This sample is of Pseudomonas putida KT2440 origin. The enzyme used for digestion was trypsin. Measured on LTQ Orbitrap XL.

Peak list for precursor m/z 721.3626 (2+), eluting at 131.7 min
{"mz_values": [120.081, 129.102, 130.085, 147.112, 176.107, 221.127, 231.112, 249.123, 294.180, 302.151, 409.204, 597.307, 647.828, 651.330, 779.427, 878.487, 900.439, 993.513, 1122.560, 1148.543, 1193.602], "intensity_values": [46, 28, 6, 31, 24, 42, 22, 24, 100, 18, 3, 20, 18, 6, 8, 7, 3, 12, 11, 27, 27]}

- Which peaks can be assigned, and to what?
  147.112 y1 +K, 294.180 y2 +F, 409.204 y3 +D, 651.330 y5 +EI, 779.427 y6 +K, 878.487 y7 +V, 993.513 y8 +D, 1122.560 y9 +E, 1193.602 y10 +A, 597.307 y10 2+, 647.828 y11 2+ +T, 249.123 b2 +FT, 1148.543 b10, 129.102 y1-H2O, 130.085 y1-NH3, 231.112 b2-H2O, 302.151 b3-H2O, 221.127 a2, 120.081 immonium F

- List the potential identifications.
  FTAEDVKEIDFK, very high, 99%

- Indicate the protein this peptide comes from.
  Small ribosomal subunit protein bS18 (rpsR, Q88DE9), residues 13 to 24.

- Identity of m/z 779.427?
  The annotation at m/z 779.427 is y6, which stands for the last 6 residues (KEIDFK), charge 1+.

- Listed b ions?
  b2 and b10.

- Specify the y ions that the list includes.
  y1, y2, y3, y5, y6, y7, y8, y9, y10 and y11.